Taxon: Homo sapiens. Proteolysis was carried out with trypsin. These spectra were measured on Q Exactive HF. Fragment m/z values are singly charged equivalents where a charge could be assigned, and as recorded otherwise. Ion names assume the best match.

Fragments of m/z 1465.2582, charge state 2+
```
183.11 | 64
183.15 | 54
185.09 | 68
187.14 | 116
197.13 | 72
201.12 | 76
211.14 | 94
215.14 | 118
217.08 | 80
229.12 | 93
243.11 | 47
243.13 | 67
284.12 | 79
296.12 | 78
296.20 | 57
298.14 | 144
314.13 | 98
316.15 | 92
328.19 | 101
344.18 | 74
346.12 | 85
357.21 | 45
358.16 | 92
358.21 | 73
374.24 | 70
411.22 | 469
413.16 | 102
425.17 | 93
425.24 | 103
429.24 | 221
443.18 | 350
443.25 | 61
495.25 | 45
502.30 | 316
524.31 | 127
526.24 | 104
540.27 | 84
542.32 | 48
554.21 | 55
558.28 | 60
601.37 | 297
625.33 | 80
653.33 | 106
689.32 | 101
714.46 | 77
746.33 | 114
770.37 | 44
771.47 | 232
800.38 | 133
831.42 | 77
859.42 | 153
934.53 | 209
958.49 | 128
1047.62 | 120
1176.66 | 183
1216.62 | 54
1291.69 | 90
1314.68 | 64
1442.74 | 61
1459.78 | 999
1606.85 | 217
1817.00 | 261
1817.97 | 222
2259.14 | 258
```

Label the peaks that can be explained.
y(14)+ 1459.78; b(4)-H2O+ 411.22; EPSE internal 443.18; y(5)+ 502.30; y(6)+ 601.37; y(17)+ 1817.00; y(21)+ 2259.14; y(8)+ 771.47; b(4)+ 429.24; y(15)+ 1606.85; y(9)+ 934.53; y(11)+ 1176.66; DVT-H2O internal 298.14; b(5)-H2O+ 524.31; y(10)+ 1047.62; TI internal 215.14; TI-CO internal 187.14; b(3)+ 328.19; PADELY internal 689.32; EPS internal 314.13; PL internal 211.14; b(2)+ 229.12; DVT internal 316.15; DEL internal 358.16; y(12)+ 1291.69; SEE internal 346.12; SE internal 217.08; PAD internal 284.12; EPS-H2O internal 296.12; y(7)+ 714.46; a(2)+ 201.12; TIE internal 344.18; PLF internal 358.21; TI-H2O internal 197.13; y(3)+ 374.24; PS internal 185.09; IE internal 243.13; VTIE internal 443.25; PL-CO internal 183.15; b(5)+ 542.32; GAN internal 243.11; y(3)-NH3+ 357.21

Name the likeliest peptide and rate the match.
LDVTIEPSEEPLFPADELYGIVGANLK - confident, 99%

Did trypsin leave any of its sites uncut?
No, none.

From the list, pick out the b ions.
b2, b3, b4 and b5.